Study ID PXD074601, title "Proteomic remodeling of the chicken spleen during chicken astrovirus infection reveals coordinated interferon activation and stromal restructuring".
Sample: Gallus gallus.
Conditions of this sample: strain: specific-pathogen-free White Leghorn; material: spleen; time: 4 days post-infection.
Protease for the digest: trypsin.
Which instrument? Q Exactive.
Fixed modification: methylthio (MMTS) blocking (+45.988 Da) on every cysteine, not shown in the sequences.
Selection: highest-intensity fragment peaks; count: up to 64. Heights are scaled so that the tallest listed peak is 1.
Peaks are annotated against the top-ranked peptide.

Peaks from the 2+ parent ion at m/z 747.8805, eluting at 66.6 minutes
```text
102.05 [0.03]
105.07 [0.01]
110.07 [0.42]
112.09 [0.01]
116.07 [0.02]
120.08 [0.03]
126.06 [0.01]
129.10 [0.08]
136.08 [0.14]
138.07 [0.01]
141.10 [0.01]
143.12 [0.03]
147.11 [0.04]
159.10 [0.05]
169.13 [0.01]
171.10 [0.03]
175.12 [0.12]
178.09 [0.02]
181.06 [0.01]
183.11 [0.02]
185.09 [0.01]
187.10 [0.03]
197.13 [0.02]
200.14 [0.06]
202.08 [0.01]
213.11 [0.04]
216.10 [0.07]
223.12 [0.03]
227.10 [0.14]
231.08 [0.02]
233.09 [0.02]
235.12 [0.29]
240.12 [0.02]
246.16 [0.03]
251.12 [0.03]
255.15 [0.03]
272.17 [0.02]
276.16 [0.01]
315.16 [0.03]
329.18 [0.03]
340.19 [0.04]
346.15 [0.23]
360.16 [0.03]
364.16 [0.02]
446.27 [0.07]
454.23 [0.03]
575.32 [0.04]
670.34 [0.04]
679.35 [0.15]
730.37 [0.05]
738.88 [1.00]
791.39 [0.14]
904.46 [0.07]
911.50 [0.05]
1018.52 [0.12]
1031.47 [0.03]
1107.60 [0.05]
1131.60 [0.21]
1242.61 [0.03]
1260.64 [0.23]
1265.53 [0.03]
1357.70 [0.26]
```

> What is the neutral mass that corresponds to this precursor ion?
It comes to 1493.746 Da, via (m/z − 1.00728) × 2.

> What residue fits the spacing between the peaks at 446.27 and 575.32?
The observed gap, 129.05, agrees with the residue mass of glutamate (E), 129.04.

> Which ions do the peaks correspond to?
175.12 -> y1 | 446.27 -> y4 | 575.32 -> y5 | 904.46 -> y8 | 1018.52 -> y9 | 1131.60 -> y10 | 1260.64 -> y11 | 1357.70 -> y12 | 679.35 -> y12^2+ | 235.12 -> b2 | 364.16 -> b3 | 346.15 -> b3-H2O | 1031.47 -> b9-H2O | 738.88 -> prec-H2O^2+ | 227.10 -> internal PE | 340.19 -> internal PEL | 454.23 -> internal PELN | 102.05 -> Imm-E | 110.07 -> Imm-H | 112.09 -> Imm-R-NH3

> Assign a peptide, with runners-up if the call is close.
* HPELNLSEEGITR - secure

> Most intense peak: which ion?
m/z 738.88, ion prec-H2O^2+, the whole peptide after loss of water.

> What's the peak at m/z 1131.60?
The m/z 1131.60 peak is y10, meaning the last 10 residues (LNLSEEGITR), charge 1+.